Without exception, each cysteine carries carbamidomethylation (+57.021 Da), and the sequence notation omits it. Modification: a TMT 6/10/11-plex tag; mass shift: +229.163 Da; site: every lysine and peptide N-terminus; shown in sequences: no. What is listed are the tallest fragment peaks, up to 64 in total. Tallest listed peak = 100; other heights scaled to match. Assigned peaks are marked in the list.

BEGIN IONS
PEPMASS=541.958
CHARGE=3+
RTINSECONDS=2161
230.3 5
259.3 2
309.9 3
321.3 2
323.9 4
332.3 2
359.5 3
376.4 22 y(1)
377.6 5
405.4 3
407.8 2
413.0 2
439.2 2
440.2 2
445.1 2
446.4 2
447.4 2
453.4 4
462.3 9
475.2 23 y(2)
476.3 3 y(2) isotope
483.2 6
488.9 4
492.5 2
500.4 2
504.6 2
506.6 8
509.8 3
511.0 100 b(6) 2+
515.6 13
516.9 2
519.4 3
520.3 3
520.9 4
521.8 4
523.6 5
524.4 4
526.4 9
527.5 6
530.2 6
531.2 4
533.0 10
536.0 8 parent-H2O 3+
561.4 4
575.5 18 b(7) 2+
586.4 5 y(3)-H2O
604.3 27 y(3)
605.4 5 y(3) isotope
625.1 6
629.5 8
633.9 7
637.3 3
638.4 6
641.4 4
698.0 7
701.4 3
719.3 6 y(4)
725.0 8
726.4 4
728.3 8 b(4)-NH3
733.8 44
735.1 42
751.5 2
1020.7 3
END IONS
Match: MREVCDEVK
Estimated probability: 0.99
Other candidates: -
Molecular formula: C62[13C]8H120N16[15N]2O21S2 | Calculated mass: 1622.8526 Da | Backbone bonds with an ion: 4 of 8 | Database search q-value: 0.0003 | Protein match: Serine hydroxymethyltransferase, mitochondrial (SHMT2, P34897) | Observed mass: 1622.852 Da | Order not fixed by the main ion series: M1-C5

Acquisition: Sampled organism(s): Homo sapiens. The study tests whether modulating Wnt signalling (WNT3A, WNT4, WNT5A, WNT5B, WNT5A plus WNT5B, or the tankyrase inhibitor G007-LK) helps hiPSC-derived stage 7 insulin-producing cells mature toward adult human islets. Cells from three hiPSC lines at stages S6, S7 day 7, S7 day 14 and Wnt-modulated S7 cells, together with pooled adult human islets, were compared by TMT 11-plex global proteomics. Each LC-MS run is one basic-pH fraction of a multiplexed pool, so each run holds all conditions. Digestion enzyme: trypsin. Mass spectrometer Orbitrap Fusion, fragmentation CID. Fragment masses are of low resolution, good to about 0.5 m/z.